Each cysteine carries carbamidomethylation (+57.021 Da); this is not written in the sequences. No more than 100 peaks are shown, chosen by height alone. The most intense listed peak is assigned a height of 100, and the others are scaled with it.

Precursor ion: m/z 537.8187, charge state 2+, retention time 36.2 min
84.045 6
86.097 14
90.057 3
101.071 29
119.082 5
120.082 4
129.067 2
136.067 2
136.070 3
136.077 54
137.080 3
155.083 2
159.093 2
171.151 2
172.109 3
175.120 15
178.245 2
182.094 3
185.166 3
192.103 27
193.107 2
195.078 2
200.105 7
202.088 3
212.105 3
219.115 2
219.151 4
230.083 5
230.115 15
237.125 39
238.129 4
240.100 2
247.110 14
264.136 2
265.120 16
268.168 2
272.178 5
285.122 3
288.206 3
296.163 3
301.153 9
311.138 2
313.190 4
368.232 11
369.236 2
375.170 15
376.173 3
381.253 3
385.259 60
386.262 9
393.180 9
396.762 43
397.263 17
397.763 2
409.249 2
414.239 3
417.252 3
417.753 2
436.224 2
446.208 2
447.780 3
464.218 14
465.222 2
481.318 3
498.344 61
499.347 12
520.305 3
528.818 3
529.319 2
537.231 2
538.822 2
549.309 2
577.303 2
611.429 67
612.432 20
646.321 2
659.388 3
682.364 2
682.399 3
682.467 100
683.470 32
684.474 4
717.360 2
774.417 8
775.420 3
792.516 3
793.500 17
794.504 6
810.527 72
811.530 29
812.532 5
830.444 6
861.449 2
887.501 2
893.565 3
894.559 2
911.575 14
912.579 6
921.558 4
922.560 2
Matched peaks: imm. Q-NH3 = 84.045, imm. L/I = 86.097, imm. Q = 101.071, imm. Y = 136.077, imm. Y isotope = 137.080, internal-QA-CO = 172.109, y1 = 175.120, internal-QA = 200.105, internal-TQ-H2O = 212.105, internal-TQ = 230.115, a2 = 237.125, a2 isotope = 238.129, b2-H2O = 247.110, b2 = 265.120, y2 = 288.206, internal-TQA = 301.153, internal-QAI = 313.190, y3-NH3 = 368.232, y3-NH3 isotope = 369.236, b3-H2O = 375.170, b3-H2O isotope = 376.173, y3 = 385.259, y3 isotope = 386.262, b3 = 393.180, internal-TQAI = 414.239, a4 = 436.224, b4-H2O = 446.208, y8-NH3 2+ = 447.780, b4 = 464.218, b4 isotope = 465.222, y4-NH3 = 481.318, y4 = 498.344, y4 isotope = 499.347, precursor-H2O 2+ = 528.818, precursor-H2O 2+ isotope = 529.319, a5 = 549.309, b5 = 577.303, y5 = 611.429, y5 isotope = 612.432, y6 = 682.467, y6 isotope = 683.470, y6 2nd isotope = 684.474, y7-NH3 = 793.500, y7-NH3 isotope = 794.504, y7 = 810.527, y7 isotope = 811.530, y7 2nd isotope = 812.532, y8-H2O = 893.565, y8 = 911.575, y8 isotope = 912.579
Best candidate: YTQAILPLR
Reliability: high, 99%
Modifications: none
Chemical formula: C50H83N13O13
Calculated monoisotopic mass: 1073.6233 Da
Precursor error: -0.4 ppm
Bonds covered: 8 of 8
Protein: DNA gyrase subunit B (gyrB, A0A1P8JI35)
Position in protein: 452-460
Measured neutral mass: 1073.623 Da

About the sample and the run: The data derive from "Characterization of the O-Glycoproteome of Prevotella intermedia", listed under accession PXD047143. The sample analysed here came from Prevotella intermedia ATCC 25611 = DSM 20706. Sample conditions: strain: ATCC 25611. Protein cleavage by trypsin. Instrument: Orbitrap Fusion Lumos, HCD.